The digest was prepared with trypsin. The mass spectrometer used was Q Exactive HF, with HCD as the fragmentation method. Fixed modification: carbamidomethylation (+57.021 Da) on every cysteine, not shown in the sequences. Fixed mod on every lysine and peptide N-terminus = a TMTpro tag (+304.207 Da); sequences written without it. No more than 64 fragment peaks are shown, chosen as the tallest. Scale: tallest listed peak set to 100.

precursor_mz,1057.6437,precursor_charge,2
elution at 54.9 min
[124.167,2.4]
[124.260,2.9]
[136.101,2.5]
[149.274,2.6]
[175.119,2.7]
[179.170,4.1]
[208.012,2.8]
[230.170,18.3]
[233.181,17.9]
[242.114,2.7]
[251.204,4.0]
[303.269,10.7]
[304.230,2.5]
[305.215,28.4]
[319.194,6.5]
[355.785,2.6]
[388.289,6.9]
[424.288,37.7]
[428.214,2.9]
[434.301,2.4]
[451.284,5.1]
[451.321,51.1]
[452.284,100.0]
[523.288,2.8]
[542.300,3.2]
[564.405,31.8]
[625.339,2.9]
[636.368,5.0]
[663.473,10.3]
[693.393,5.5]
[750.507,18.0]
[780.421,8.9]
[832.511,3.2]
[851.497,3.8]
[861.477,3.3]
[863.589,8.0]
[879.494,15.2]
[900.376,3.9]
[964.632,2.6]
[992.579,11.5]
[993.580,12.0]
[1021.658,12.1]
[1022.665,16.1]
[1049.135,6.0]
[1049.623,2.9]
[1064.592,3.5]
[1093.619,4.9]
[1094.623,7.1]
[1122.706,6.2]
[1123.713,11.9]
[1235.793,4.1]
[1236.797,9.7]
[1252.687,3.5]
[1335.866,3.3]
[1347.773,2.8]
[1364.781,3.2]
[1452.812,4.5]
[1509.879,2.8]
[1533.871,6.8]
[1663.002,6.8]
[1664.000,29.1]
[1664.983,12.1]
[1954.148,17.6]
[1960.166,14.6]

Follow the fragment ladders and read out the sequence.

Neutral mass 2113.273 Da (precursor m/z 1057.6437, 2+).

Here is the y series, read from the C-terminus and starting from water plus a proton (19.018):
y1 451.321: +432.303 = K(+304.21)
y2 564.405: +113.084 = L/I
y3 663.473: +99.068 = V
y4 750.507: +87.034 = S
y5 863.589: +113.082 = L/I
y6 964.632: +101.043 = T
y7 1021.658: +57.026 = G
y8 1122.706: +101.048 = T
y9 1235.793: +113.087 = L/I
y? 1663.002: +427.209 = a gap, not read here
From the last y ion to the whole peptide (MH+): 451.28 = F with the terminal +304.21

The b-ion series, read from the N-terminus, with a start of 1.007 (one proton):
b1 452.284: +451.277 = F with the terminal +304.21
b3 636.368: +184.084 = perhaps P + S (order unknown)
b4 693.393: +57.025 = G
b5 780.421: +87.028 = S
b6 879.494: +99.073 = V
b7 992.579: +113.085 = L/I
b8 1093.619: +101.040 = T
b? 1364.781: +271.162 = a gap, not read here

The steps fix F<gap 184.084>GSVLTGTLSVLK, where a mass stands for residues that they leave open. Leu and Ile weigh the same, so both are written L.

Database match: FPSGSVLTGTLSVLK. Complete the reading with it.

184.084: PS, 184.085 by calculation
Peptide mass: 2113.264 Da (calculated).

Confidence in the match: near certain
Marked peaks: 242.114 [internal-PSG], 305.215 [intact tag], 424.288 [a1], 428.214 [internal-PSGSV], 451.321 [y1], 452.284 [b1], 564.405 [y2], 636.368 [b3], 663.473 [y3], 693.393 [b4], 750.507 [y4], 780.421 [b5], 851.497 [a6], 861.477 [b6-H2O], 863.589 [y5], 879.494 [b6], 964.632 [y6], 992.579 [b7], 993.580 [b7 M+1], 1021.658 [y7], 1049.135 [parent-NH3²⁺], 1093.619 [b8], 1122.706 [y8], 1235.793 [y9], 1364.781 [b11], 1663.002 [y14]